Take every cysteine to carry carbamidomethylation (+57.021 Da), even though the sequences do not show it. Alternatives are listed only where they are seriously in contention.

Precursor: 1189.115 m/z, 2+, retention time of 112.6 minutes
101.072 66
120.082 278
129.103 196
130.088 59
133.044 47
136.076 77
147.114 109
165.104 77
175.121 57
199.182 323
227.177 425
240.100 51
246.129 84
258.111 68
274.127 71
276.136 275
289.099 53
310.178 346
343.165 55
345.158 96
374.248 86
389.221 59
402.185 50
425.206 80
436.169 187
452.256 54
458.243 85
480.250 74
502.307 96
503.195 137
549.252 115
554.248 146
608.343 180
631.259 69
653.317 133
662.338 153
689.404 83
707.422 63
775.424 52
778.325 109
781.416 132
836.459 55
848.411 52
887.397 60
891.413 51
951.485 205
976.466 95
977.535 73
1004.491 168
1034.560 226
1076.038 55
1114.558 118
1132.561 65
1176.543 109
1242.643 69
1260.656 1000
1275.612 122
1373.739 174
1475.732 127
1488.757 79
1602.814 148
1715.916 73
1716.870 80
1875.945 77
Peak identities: y1 147.114 | y2 310.178 | y3 425.206 | y4 554.248 | y5 653.317 | y6 781.416 | y8 977.535 | y9 1034.560 | y11 1260.656 | y12 1373.739 | y13 1488.757 | y14 1602.814 | y15 1715.916 | y16 1875.945 | y18++ 1076.038 | y19++ 1132.561 | b2 227.177 | b3 374.248 | b4 502.307 | b5 662.338 | b6 775.424 | b8 1004.491 | y1-H2O 129.103 | y1-NH3 130.088 | y11-H2O 1242.643 | a2 199.182 | int CI-CO 246.129 | int CI 274.127 | int FQ 276.136 | int QC 289.099 | int IND 343.165 | int IFQ 389.221 | int QCI 402.185 | int FQC 436.169 | int PEGPV 480.250 | int CIND 503.195 | int IFQC 549.252 | int PEGPVK 608.343 | immonium Q 101.072 | immonium F 120.082 | immonium C(cam) 133.044 | immonium Y 136.076
What it could be:
1) IIFQCINDIPEGPVKVEDYK | 99%
PTMs: only the fixed ones; Calculated mass: 2376.2035 Da

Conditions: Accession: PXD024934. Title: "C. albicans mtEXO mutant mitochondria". Organism(s): Candida albicans. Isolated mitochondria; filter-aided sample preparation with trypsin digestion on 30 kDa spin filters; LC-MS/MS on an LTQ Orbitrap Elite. Sample details: material: isolated mitochondria; extract: FASP trypsin digest. Digestion was done with trypsin. The instrument was LTQ Orbitrap Elite, and the fragmentation method was HCD.